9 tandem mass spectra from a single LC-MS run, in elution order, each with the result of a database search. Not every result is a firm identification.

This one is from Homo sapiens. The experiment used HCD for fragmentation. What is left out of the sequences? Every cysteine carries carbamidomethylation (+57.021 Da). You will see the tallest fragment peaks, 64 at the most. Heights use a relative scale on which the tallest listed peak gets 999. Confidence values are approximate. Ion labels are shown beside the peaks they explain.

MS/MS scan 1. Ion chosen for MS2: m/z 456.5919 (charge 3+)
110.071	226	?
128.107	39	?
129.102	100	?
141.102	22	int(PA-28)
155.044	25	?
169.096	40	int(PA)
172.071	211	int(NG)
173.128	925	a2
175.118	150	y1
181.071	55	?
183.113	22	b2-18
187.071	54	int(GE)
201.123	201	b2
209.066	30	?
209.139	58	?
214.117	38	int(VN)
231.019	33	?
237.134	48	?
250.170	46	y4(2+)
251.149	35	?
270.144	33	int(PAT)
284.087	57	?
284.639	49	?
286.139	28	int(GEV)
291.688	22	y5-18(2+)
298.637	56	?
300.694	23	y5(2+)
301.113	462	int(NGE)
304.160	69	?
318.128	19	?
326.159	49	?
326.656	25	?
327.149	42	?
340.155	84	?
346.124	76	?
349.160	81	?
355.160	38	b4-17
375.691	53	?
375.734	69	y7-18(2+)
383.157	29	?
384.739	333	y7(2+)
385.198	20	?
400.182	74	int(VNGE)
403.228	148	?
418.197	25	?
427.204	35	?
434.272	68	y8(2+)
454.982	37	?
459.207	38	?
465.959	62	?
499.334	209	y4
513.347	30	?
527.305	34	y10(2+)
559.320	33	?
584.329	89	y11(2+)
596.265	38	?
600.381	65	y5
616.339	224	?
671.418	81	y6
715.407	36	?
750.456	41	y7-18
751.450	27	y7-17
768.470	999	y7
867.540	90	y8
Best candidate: TVNGEVPATPVKR
Probability correct: 99%
Close rivals: n/a

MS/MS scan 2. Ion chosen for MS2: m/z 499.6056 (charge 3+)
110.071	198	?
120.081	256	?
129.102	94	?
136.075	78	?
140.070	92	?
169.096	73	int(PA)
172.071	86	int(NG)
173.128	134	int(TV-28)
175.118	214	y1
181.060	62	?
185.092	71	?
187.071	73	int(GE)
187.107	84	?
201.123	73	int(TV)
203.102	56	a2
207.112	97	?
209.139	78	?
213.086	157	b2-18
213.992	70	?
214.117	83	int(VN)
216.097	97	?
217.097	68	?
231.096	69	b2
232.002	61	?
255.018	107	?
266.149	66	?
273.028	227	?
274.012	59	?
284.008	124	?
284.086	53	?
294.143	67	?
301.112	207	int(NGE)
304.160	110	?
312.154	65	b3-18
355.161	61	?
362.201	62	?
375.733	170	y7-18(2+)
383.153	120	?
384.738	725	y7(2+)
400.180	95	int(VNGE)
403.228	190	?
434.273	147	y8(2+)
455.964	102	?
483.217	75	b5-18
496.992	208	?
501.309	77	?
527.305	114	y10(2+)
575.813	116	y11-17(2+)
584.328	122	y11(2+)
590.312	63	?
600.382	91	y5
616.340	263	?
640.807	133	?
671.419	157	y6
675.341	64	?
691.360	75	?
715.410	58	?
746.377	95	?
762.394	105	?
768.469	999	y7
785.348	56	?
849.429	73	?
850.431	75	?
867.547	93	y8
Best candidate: ETVNGEVPATPVKR
Probability correct: 99%
Close rivals: n/a

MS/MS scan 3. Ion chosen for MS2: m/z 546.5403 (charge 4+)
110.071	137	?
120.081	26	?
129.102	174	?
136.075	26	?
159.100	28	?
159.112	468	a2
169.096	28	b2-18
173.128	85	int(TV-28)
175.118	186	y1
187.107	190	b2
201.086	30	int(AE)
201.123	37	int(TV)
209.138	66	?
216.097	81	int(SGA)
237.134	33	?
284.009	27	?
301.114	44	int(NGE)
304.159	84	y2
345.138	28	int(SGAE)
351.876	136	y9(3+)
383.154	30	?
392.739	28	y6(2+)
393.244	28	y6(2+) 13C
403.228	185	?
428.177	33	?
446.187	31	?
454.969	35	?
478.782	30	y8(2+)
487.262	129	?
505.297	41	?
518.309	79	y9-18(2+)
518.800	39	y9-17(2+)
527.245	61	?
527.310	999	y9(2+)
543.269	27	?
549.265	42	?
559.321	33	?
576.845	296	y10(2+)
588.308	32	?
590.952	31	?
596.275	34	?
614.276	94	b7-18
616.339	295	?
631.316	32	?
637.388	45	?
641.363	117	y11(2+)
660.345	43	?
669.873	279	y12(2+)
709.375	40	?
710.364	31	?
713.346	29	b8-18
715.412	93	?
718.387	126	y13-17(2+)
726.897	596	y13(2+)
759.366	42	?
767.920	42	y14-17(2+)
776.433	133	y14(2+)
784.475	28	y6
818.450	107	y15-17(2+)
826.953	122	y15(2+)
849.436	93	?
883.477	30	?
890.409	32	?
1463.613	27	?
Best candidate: SVSGAETVNGEVPATPVKRER
Probability correct: 99%
Close rivals: n/a

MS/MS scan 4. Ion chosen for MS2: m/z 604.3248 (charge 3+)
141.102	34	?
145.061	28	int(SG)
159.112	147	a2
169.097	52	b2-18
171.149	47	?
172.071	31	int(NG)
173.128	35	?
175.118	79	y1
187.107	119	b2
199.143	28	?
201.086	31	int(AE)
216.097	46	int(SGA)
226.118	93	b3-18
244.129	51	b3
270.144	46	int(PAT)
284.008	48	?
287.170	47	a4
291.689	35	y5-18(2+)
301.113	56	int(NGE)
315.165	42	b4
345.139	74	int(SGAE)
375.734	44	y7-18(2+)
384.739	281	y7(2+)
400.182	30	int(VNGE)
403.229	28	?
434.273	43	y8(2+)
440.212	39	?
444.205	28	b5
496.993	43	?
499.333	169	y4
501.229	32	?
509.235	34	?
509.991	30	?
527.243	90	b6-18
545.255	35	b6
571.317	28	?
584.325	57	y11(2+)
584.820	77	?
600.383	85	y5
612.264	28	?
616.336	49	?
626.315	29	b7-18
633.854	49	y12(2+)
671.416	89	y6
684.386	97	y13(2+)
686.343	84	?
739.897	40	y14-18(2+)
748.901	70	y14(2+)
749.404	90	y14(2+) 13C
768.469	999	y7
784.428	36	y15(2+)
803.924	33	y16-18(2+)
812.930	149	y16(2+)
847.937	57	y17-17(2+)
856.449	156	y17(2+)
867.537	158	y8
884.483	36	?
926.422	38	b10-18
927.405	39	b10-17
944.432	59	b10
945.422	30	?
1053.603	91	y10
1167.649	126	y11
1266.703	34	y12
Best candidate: VSGAETVNGEVPATPVKR
Probability correct: 99%
Close rivals: n/a

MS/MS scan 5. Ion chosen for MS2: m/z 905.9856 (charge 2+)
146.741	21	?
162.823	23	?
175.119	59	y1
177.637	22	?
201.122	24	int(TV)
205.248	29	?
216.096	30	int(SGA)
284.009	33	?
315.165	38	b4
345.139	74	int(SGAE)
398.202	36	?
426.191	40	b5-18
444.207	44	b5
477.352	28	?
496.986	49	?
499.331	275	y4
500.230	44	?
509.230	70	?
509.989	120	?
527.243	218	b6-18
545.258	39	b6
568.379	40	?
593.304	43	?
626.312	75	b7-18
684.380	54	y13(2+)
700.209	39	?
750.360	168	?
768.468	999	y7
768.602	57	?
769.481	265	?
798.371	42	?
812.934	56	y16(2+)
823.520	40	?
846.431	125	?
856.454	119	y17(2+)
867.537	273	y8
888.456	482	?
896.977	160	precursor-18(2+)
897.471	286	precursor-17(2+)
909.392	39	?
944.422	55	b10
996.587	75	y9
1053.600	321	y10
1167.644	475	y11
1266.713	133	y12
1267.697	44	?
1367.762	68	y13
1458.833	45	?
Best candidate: VSGAETVNGEVPATPVKR
Probability correct: 99%
Close rivals: n/a

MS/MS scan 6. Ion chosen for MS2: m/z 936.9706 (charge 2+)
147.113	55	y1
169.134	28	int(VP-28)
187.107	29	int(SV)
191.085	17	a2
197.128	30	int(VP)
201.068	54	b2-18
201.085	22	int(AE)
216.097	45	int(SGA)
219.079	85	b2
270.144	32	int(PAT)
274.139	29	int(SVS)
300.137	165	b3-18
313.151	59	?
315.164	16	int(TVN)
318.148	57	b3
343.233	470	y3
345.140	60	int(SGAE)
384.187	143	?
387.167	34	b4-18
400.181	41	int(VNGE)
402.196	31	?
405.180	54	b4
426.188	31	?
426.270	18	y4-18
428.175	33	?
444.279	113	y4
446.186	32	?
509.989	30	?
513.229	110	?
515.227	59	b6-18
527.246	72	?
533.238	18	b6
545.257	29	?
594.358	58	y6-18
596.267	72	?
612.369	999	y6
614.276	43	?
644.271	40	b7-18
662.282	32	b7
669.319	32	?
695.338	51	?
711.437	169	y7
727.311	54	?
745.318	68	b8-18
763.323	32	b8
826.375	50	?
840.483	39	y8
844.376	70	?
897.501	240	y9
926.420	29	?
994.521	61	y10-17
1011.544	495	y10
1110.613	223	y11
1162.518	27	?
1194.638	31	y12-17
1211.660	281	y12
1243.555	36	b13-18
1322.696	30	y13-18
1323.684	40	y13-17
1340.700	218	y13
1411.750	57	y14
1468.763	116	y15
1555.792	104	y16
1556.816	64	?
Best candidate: MSVSGAETVNGEVPATPVK
Probability correct: 99%
Close rivals: n/a

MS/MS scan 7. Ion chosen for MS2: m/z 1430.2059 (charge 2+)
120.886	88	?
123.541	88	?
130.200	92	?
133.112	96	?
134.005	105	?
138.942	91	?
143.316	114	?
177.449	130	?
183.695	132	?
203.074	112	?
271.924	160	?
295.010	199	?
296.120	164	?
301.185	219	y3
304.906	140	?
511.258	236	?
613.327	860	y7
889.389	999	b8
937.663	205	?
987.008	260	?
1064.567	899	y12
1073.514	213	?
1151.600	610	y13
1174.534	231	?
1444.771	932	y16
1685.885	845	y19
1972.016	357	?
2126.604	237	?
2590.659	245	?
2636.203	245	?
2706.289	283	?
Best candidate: YDPESPVTPSTPGSPPVSPGPLSPGGTPGK
Probability correct: 60%
Close rivals: n/a

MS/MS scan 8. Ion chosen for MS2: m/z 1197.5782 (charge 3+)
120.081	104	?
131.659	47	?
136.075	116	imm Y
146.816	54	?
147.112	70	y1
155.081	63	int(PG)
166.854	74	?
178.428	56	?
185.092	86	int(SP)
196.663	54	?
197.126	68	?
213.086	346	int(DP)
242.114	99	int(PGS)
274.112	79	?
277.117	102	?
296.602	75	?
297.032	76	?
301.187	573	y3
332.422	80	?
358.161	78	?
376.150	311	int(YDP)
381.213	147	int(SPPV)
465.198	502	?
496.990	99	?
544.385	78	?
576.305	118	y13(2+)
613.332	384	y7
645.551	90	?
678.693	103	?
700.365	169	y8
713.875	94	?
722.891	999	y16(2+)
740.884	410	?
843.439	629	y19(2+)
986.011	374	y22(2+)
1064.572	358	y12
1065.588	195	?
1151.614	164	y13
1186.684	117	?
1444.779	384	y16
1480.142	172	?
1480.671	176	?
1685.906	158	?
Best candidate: MVADN[Deamidated]SLYDPESPVTPSTPGSPPVSPGPLSPGGTPGK
Probability correct: 45%
Close rivals: MVADNSLYDPESPVTPSTPGSPPVSPGPLSPGGTPGK via the M+1 peak, 45%

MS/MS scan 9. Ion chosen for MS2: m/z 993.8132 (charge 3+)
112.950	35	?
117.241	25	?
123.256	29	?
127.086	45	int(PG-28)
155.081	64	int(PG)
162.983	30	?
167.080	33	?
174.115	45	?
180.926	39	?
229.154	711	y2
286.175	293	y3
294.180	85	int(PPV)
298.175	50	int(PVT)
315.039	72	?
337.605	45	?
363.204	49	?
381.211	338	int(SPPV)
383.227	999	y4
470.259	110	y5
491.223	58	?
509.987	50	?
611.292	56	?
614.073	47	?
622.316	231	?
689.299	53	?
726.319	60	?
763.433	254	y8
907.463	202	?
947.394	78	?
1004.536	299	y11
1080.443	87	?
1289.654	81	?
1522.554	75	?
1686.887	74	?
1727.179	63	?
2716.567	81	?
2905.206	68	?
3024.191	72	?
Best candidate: AMVADNSLYDPESPVTPSTPGSPPVSPGPL
Probability correct: 90%
Close rivals: n/a